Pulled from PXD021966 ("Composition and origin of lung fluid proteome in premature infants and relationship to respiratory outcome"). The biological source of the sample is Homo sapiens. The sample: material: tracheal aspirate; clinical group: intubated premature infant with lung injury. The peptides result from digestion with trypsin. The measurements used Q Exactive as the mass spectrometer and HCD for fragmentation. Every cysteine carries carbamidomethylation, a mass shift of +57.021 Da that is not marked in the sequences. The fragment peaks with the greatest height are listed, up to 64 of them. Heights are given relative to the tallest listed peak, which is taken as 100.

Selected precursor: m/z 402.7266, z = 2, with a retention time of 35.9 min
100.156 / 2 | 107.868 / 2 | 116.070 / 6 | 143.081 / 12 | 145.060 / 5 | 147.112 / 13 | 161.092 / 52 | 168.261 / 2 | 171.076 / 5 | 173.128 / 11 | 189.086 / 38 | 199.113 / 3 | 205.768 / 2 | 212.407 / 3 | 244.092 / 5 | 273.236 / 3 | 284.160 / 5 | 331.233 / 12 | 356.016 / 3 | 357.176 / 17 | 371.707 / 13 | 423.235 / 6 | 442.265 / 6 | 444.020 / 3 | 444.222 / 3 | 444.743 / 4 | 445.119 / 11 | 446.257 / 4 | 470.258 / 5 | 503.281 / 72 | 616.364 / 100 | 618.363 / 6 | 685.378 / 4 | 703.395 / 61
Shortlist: {"TSLGDAIK": 0.99}
Modified residues: none
Formula: C34H61N9O13
Error: -0.3 ppm
Share of listed intensity explained: 77%
Cleavages seen: 6 of 7
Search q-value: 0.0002
Source protein: Hemoglobin subunit gamma-2 (HBG2, P69892)
Order taken from the database: A6-I7
Explained peaks: 147.11 y1, 331.23 y3, 446.26 y4, 503.28 y5, 616.36 y6, 703.40 y7, 189.09 b2, 171.08 b2-H2O, 284.16 b3-H2O, 161.09 a2, 244.09 int GDA, 357.18 int LGDA